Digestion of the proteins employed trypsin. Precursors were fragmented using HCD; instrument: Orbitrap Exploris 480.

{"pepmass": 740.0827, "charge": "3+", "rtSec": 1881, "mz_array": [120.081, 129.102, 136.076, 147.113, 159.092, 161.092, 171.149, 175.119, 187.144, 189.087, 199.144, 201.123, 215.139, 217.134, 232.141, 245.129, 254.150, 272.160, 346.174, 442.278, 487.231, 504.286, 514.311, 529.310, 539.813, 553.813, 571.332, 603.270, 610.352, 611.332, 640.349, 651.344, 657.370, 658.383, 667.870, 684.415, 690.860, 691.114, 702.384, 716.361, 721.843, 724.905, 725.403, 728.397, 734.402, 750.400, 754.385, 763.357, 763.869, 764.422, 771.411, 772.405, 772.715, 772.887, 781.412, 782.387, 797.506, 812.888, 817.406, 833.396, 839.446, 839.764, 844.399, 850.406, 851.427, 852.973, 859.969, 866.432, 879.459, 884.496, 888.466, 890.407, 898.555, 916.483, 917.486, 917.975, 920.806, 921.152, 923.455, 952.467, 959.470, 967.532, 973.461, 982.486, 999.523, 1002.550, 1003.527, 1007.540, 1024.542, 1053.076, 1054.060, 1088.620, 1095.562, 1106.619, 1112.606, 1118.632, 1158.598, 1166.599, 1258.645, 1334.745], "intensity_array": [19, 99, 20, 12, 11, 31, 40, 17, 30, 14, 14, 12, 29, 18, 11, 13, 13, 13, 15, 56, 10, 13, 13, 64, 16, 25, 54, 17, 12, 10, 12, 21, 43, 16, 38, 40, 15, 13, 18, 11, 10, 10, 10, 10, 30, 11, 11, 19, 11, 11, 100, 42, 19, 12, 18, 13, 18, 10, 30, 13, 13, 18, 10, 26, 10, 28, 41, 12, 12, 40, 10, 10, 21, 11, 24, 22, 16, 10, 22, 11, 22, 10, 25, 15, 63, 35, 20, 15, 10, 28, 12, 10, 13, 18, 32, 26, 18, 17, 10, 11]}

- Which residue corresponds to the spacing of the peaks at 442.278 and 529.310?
  A difference of 87.032 is observed; it matches serine (S), residue mass 87.032.

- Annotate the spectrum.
  y1 175.119 | a2 187.144 | b2 215.139 | y2 232.141 | b3-18 254.150 | b3 272.160 | y4 442.278 | b9^2 504.286 | y5 529.310 | b10^2 553.813 | b11^2 610.352 | y6-17 640.349 | b6 651.344 | y6 657.370 | b12^2 667.870 | y19^3 702.384 | precursor-17^3 734.402 | y7-17 754.385 | b7 764.422 | y7 771.411 | y15^2 852.973 | b8 879.459 | y8 884.496 | y16^2 917.486 | y9-17 982.486 | y9 999.523 | y18^2 1002.550 | y19^2 1053.076 | b10-18 1088.620 | b10 1106.619 | y10 1112.606 | b12 1334.745

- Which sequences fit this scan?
  ITGLEHIDKVIDINQSPIGR
Certainty: high